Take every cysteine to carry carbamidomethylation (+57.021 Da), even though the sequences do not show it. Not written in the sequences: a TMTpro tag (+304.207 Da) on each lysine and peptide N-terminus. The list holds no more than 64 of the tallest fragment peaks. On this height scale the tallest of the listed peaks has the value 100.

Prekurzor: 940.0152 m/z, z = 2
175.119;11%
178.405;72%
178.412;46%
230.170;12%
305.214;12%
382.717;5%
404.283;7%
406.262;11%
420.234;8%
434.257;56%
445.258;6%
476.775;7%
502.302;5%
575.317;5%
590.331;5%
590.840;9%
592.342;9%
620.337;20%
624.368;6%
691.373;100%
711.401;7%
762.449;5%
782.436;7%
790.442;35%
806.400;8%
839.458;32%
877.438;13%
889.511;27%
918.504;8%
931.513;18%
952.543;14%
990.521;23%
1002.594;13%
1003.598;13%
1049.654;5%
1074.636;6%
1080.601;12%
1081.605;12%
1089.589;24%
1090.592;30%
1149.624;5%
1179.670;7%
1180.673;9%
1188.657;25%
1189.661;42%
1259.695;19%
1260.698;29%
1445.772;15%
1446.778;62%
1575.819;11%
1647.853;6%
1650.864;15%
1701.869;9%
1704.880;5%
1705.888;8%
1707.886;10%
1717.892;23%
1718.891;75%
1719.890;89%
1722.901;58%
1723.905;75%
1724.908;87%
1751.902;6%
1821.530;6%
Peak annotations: [(175.119, "y1"), (590.331, "y6"), (806.400, "y8"), (877.438, "y9"), (990.521, "y10"), (1089.589, "y11"), (1259.695, "y13"), (1445.772, "y14"), (434.257, "b1"), (620.337, "b2"), (691.373, "b3"), (790.442, "b4"), (889.511, "b5"), (1002.594, "b6"), (1188.657, "b8"), (406.262, "a1"), (592.342, "a2"), (762.449, "a4"), (305.214, "cleaved tag"), (1003.598, "b6 isotope"), (1090.592, "y11 isotope"), (1260.698, "y13 isotope")]
Call: EWAVVLADTAVTSGR
How sure: 0.99
PTMs: only the fixed ones; Molecular formula: C77[13C]7H136N20[15N]2O26; Mass error: -0.7 ppm; Bond coverage: 10 of 14; Organism: Homo sapiens; Neutral mass: 1878.016 Da

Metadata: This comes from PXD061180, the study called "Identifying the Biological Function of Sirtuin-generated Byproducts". The sample material stems from Homo sapiens. The sample: strain: HCT116; material: cell lysate; extract: soluble fraction after 48-58 °C heat gradient; multiplexed treatments: water control, O-acetyl-ADP-ribose, ADP-ribose, nicotinamide, NAD, AMP (1 mM each). enzyme=trypsin. MS2 spectra: HCD, acquired on Orbitrap Fusion Lumos.